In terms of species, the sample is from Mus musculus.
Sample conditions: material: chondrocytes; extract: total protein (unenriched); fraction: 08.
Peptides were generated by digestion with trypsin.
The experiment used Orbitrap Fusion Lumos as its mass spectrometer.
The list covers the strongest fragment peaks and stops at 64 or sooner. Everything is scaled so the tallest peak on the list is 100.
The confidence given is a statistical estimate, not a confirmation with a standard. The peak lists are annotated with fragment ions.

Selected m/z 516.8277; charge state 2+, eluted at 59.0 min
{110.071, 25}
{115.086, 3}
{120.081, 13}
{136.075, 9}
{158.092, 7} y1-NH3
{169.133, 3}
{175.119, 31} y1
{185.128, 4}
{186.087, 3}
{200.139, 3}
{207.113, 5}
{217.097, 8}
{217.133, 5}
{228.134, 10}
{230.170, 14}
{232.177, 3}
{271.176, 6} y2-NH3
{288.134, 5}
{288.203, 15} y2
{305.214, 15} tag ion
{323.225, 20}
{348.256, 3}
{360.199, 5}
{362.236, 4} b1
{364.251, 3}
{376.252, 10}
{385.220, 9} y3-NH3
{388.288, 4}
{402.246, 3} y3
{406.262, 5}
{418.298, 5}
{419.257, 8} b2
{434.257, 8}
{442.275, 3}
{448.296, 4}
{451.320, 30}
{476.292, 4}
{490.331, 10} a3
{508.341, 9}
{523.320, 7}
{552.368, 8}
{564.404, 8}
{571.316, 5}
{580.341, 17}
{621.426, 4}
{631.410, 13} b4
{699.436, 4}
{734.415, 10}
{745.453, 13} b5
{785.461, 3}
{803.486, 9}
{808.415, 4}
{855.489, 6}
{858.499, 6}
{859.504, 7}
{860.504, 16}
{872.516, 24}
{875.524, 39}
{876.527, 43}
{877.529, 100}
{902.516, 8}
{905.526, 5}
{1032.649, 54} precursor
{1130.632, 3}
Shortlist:
1) [TMTpro]-GGVINLR | fairly confident
PTMs: a TMTpro tag on the N-terminus | Chemical formula: C39[13C]7H82N12[15N]2O12 | Precursor error: -0.4 ppm | Bond coverage: 5 of 6 | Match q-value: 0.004 | Species: Mus musculus | Observed mass: 1031.641 Da